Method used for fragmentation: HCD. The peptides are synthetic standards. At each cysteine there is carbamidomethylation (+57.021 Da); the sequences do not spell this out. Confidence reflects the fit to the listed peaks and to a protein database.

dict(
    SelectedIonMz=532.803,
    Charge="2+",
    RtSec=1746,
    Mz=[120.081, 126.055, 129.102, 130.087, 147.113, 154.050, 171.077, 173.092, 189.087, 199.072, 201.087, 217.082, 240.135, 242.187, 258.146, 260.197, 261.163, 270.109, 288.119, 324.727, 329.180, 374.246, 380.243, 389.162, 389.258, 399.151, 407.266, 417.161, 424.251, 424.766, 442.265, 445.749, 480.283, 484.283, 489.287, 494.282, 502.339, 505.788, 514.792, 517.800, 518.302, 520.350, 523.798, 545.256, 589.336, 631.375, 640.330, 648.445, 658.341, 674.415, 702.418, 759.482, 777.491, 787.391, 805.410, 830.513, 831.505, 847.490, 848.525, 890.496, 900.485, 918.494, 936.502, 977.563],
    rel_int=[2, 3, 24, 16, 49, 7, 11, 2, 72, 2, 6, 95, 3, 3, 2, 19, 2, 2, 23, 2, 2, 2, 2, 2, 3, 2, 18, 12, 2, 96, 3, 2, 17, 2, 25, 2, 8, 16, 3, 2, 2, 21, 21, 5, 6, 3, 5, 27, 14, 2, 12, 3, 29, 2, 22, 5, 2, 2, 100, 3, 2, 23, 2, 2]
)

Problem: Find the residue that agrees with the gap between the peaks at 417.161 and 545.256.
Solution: The match is lysine (K): gap 128.095, residue mass 128.095.

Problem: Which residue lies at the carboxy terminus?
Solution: K = lysine.

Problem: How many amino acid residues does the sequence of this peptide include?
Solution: 9 residues in total.

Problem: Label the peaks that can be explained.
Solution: 147.11: y1, 260.20: y2, 407.27: y3, 520.35: y4, 648.45: y5, 324.73: y5++, 777.49: y6, 848.53: y7, 424.77: y7++, 977.56: y8, 489.29: y8++, 217.08: b2, 288.12: b3, 417.16: b4, 545.26: b5, 658.34: b6, 805.41: b7, 918.49: b8, 129.10: y1-H2O, 130.09: y1-NH3, 242.19: y2-H2O, 389.26: y3-H2O, 502.34: y4-H2O, 759.48: y6-H2O, 380.24: y6-H2O++, 830.51: y7-H2O, 831.51: y7-NH3, 480.28: y8-H2O++, 199.07: b2-H2O, 270.11: b3-H2O, 399.15: b4-H2O, 640.33: b6-H2O, 900.49: b8-H2O, 189.09: a2, 890.50: a8, 523.80: p-H2O++, 173.09: internal-EA-CO, 201.09: internal-EA, 240.14: internal-EK-H2O, 258.15: internal-EK, 329.18: internal-AEK, 374.25: internal-LFL, 442.27: internal-AEKL, 120.08: imm F

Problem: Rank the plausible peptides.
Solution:
#1 SEAEKLFLK (99%)

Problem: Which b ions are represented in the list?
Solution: b2, b3, b4, b5, b6, b7 and b8.

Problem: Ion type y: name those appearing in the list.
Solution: y1, y2, y3, y4, y5, y6, y7 and y8.

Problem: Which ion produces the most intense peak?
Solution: You are looking at y7 at m/z 848.525, which corresponds to the last 7 residues (AEKLFLK), charge 1+.

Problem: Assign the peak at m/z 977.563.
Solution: m/z 977.563 is identified as y8, representing the last 8 residues (EAEKLFLK), charge 1+.